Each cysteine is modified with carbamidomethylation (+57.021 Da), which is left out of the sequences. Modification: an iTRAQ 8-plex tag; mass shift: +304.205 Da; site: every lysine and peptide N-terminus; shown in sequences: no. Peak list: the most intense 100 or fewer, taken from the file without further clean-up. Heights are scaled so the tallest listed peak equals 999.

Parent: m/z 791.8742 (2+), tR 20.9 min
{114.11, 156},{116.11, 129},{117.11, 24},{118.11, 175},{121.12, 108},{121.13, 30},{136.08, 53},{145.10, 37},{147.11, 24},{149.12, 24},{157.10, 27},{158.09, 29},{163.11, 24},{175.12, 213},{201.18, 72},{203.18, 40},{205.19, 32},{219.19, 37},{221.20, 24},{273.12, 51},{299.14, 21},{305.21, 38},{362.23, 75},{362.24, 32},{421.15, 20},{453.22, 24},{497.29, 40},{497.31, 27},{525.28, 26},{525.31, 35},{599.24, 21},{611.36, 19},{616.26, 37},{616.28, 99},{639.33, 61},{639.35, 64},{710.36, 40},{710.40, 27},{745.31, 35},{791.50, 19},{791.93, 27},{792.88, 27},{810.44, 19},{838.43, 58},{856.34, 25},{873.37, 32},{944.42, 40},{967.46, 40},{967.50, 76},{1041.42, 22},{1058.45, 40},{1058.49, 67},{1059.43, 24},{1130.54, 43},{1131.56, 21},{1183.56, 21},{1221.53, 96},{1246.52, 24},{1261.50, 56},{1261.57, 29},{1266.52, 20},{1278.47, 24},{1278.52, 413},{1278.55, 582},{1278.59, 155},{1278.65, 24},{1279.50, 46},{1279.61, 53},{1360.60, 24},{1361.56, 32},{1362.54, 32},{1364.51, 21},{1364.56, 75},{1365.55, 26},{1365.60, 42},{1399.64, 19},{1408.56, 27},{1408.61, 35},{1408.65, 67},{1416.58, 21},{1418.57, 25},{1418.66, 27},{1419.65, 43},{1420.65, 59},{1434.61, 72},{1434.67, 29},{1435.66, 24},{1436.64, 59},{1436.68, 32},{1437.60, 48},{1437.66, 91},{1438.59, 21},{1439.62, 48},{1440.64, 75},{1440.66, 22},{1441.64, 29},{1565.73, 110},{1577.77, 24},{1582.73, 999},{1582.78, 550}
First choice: GYNAQEYYDR (confident)
Precursor mass error: -1.8 ppm
Intensity explained: 40%
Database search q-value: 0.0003
Order not shown by the fragments: Y8-D9
Interpreted peaks: 114.11 is reporter ion; 116.11 is reporter ion; 117.11 is reporter ion; 118.11 is reporter ion; 121.12 is reporter ion; 136.08 is imm. Y; 158.09 is y_1-NH3; 175.12 is y_1; 273.12 is y_2-NH3; 305.21 is intact tag; 362.23 is b_1; 453.22 is y_3; 497.29 is a_2; 599.24 is y_4-NH3; 611.36 is a_3; 616.26 is y_4; 639.35 is b_3; 710.36 is b_4; 745.31 is y_5; 810.44 is a_5; 838.43 is b_5; 856.34 is y_6-NH3; 873.37 is y_6; 944.42 is y_7; 967.50 is b_6; 1041.42 is y_8-NH3; 1058.45 is y_8; 1130.54 is b_7; 1221.53 is y_9; 1408.61 is b_9; 1582.73 is p

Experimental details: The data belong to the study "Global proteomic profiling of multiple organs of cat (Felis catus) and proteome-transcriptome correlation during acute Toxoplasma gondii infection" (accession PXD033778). The sample originates from Felis catus. Experimental condition: time: 7 days post-infection. Digestion protease: trypsin. MS instrument: TripleTOF 5600.